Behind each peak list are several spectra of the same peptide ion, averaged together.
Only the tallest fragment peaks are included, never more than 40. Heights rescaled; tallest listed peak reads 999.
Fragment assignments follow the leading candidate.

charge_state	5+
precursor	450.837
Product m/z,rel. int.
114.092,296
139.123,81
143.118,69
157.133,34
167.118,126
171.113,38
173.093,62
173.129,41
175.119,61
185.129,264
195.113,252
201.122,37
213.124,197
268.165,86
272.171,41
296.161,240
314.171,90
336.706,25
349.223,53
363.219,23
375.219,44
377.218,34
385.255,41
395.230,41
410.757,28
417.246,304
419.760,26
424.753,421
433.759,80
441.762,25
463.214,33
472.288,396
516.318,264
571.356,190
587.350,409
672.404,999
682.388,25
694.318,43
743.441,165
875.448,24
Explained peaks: 175.12 y1, 875.45 y7, 694.32 y12^2, 463.21 y12^3, 171.11 b2, 143.12 a2
Match: GLAPQGLIISGC(cam)HAPHLHSER
Confidence in the match: weak

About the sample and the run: This sample is of Escherichia coli origin. How were the ions fragmented? By HCD.